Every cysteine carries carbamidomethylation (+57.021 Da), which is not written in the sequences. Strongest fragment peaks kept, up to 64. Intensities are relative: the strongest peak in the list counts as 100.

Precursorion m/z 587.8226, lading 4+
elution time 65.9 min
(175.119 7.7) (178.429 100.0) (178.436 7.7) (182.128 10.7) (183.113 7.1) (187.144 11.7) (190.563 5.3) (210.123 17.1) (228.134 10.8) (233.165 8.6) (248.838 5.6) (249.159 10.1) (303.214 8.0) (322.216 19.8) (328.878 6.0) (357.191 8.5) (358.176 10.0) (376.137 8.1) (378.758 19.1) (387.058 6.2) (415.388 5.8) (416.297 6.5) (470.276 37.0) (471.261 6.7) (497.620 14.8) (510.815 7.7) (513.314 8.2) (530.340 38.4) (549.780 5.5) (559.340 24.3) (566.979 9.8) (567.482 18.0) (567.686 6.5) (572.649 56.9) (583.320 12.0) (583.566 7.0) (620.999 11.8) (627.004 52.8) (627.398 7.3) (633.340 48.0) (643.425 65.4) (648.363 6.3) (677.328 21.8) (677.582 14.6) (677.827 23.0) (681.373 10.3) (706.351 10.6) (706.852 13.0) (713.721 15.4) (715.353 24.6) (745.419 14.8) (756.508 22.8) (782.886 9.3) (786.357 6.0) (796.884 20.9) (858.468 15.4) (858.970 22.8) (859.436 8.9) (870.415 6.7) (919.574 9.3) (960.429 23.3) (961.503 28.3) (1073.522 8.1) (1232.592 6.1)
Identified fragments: -
Suggested sequence: no confident match

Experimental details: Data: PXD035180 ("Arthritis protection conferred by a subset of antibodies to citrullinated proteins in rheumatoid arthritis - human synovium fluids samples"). The sample is from Homo sapiens. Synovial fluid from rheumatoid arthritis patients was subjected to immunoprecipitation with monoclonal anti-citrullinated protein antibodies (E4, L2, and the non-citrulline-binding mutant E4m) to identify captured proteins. Sample conditions: material: synovial fluid, immunoprecipitated; clinical group: rheumatoid arthritis. The peptides result from digestion with trypsin. Spectra were recorded on Orbitrap Fusion Lumos using HCD fragmentation.